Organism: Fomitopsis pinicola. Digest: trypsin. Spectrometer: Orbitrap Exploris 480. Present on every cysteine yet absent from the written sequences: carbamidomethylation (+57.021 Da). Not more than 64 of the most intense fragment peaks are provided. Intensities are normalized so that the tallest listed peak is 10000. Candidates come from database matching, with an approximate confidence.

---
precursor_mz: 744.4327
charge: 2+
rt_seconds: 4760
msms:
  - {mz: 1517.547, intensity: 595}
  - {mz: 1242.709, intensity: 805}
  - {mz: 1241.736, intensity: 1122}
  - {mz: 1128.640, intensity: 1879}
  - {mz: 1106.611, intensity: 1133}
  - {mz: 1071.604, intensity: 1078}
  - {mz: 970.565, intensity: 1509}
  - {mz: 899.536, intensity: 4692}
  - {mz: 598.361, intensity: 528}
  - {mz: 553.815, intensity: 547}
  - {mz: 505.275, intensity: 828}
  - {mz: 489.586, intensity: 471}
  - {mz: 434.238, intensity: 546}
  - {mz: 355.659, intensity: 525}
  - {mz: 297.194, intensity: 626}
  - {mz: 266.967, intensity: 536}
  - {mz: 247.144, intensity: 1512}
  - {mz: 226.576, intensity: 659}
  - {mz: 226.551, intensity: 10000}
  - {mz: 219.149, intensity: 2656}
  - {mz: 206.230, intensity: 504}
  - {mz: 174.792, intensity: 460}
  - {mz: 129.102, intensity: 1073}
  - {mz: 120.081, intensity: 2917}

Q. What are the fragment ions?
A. 434.24 y4; 505.28 y5 +A; 899.54 y9; 970.57 y10 +A; 1071.60 y11 +T; 1128.64 y12 +G; 1241.74 y13 +L; 247.14 b2 +FV; 219.15 a2; 120.08 immonium F

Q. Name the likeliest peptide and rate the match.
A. FVLGTAPLAIATTGR, near certain

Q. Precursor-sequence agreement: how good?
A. Computed m/z 744.4327, giving +0.1 ppm error.

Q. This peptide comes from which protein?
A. DNA replication licensing factor MCM3 (DAEQUDRAFT_814183, A0A165MEF6, Daedalea quercina), residues 362 to 376 (other genes whose proteins hold it: 1).